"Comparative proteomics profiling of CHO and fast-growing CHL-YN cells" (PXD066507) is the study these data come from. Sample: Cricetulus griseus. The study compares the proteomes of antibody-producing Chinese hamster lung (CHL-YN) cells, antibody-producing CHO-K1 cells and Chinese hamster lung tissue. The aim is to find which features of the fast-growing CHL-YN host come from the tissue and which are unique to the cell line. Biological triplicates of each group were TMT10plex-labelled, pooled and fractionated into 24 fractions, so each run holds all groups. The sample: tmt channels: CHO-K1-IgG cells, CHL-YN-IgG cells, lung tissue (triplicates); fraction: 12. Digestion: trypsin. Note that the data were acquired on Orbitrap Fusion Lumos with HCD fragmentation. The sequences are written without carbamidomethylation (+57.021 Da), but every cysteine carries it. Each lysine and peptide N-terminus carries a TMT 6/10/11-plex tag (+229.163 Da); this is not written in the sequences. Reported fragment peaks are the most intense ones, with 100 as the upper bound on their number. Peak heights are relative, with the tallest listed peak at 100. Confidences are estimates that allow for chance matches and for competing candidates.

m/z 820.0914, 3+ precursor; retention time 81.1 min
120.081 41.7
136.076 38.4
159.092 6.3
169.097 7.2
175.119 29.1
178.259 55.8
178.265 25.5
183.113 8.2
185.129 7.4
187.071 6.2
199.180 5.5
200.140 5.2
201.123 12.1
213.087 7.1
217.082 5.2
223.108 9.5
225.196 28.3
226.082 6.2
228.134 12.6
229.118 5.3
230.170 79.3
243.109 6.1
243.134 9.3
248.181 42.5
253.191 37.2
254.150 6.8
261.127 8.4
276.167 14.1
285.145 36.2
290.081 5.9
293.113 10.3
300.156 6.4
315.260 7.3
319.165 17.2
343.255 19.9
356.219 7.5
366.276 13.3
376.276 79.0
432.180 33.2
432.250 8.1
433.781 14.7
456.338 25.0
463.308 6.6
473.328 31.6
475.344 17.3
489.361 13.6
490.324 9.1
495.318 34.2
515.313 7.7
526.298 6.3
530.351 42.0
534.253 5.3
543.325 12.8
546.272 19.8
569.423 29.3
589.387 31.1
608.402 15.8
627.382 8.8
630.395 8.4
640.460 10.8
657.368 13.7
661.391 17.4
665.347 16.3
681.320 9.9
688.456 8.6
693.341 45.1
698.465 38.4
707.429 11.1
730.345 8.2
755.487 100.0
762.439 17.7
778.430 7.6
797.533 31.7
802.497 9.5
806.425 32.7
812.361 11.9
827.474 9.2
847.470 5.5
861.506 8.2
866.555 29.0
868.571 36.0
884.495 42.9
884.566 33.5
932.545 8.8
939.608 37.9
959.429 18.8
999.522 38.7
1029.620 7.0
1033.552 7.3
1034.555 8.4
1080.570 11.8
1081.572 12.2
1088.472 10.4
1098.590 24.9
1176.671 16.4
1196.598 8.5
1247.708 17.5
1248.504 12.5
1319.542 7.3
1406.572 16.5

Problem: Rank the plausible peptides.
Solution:
1. LLIADLAISACEFMFEETR, confident, 99%

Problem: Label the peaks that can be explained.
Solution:
b_5 755.49
cleaved tag 230.17
immonium F 120.08
b_7 939.61
b_6 868.57
b_3 569.42
y_1 175.12
b_2 456.34
b_1 343.26
y_7 959.43
y_11 1406.57
y_2 276.17
y_9 1248.50
y_6 812.36
b_4 640.46
y_8 1088.47
y_5 681.32
a_1 315.26
y_10 1319.54
int(IAD) 300.16
y_4 534.25

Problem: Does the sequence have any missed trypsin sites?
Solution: There are none.

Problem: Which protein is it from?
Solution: Glutathione S-transferase LANCL1 (I79_005333, G3H4X0), residues 627 to 645 (not unique: other genes encoding it, 1).

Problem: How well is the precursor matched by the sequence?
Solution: Since the calculated m/z is 820.0902, the error works out to +1.5 ppm.

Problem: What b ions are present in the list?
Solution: b1, b2, b3, b4, b5, b6 and b7.